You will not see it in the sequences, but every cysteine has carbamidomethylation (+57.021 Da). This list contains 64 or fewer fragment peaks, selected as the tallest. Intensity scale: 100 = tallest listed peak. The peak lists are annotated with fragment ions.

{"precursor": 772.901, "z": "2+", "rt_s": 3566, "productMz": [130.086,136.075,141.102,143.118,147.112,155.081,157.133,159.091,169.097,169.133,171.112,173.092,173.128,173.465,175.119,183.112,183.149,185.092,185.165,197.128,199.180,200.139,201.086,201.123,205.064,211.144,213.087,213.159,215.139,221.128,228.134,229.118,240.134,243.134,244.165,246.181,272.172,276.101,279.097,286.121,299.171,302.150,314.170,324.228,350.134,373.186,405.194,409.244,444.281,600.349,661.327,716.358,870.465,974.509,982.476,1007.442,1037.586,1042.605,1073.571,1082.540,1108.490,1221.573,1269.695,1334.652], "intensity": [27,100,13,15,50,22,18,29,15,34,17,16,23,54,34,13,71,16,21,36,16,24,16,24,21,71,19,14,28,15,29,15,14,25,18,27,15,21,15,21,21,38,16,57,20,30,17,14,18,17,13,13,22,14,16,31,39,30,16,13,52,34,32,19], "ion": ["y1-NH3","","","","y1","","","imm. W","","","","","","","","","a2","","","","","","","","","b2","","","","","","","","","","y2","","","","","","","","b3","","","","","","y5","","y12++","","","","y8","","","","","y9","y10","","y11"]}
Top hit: LPILTSCCPAWVK [50%] / LPLLTSCCPAWVK [50%]
The I/L forms fit the peaks equally well.

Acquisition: Digested with trypsin. Spectra from Orbitrap Fusion, fragmentation method HCD.